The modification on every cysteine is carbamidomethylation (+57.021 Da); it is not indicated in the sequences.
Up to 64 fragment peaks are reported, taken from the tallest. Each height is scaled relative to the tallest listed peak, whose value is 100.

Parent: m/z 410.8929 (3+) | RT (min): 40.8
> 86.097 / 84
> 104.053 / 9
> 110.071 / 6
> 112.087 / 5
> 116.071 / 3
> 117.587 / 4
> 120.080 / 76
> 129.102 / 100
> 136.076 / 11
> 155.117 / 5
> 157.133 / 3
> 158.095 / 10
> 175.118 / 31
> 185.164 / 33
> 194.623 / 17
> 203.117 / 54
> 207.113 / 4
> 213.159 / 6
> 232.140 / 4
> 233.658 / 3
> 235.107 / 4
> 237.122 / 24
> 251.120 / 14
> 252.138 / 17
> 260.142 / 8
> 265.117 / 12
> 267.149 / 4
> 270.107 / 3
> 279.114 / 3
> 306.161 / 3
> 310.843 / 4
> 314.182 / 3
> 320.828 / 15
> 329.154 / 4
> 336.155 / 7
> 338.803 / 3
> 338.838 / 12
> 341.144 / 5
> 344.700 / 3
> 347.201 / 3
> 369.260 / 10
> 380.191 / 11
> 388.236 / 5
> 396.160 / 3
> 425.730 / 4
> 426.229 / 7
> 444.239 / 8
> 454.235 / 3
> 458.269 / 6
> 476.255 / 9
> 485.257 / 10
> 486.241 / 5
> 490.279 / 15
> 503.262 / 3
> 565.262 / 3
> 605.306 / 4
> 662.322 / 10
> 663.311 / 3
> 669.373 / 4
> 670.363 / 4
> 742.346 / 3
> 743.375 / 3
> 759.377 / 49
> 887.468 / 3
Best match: LVMKPGDALMR, probability 99%
Modified residues: none; Formula: C53H95N15O14S2; Calculated mass: 1229.6624 Da; Precursor mass error: -4.5 ppm; Intensity explained: 35%; Backbone bonds with an ion: 8 of 10; Protein: UvrABC system protein A (uvrA, A0A0K2G7P1); Location: 208-218; Species: Nitrospira moscoviensis; Measured neutral mass: 1229.657 Da; Order taken from the database: L1-V2, A8-L9
Fragment ions: {"imm. L/I": 86.097, "imm. M": 104.053, "imm. R-NH3": 112.087, "y1": 175.118, "a2": 185.164, "b2": 213.159, "internal PGD": 270.107, "y2": 306.161, "internal PGDA": 341.144, "y7(2+)": 380.191, "y8(2+)": 444.239, "y4": 490.279, "y5": 605.306, "y6": 662.322, "y7-NH3": 742.346, "y7": 759.377, "y8": 887.468}

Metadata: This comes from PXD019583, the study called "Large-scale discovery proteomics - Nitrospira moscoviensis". Sampled organism(s): Nitrospira moscoviensis. Conditions of this sample: run type: fraction series; strain: M-1; genome: NZ_CP011801.1; material: cells; medium: NOB mineral salts medium with nitrite; setting: membrane bioreactor, steady state; extract: soluble protein fraction, high pH reversed-phase fractionated; fraction: high pH fraction 6. Protease: trypsin. Instrument | Q Exactive.